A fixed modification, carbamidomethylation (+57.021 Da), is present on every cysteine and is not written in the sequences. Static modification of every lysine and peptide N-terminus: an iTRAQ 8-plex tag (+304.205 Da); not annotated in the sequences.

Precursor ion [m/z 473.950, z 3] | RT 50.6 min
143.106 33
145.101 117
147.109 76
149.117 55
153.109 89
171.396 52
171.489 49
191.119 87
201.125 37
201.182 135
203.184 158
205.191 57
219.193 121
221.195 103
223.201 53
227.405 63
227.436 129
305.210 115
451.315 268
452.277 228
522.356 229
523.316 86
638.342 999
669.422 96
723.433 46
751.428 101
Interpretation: FADIFAK
How sure: 99%
Other possibilities: none in contention
Chemical formula: C54[13C]14H106N14[15N]2O16; Calculated mass: 1418.8383 Da; Bonds covered: 6 of 6; Source protein: Alpha-methylacyl-CoA racemase (AMACR, A0A452E8V4); Taxon: Capra hircus; Stretches of unproven order: none
What each peak is: y1 at 451.315, y2 at 522.356, y3 at 669.422, b1 at 452.277, b2 at 523.316, b3 at 638.342, b4 at 751.428, a4 at 723.433, intact tag at 305.210

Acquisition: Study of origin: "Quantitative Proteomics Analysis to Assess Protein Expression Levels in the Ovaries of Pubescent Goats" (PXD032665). Sample origin: Capra hircus. Conditions of this sample: strain: Anhui white goat; material: ovary; itraq mix: prepubertal and pubertal ovaries. Digestion: trypsin. The peptides were measured on Q Exactive HF.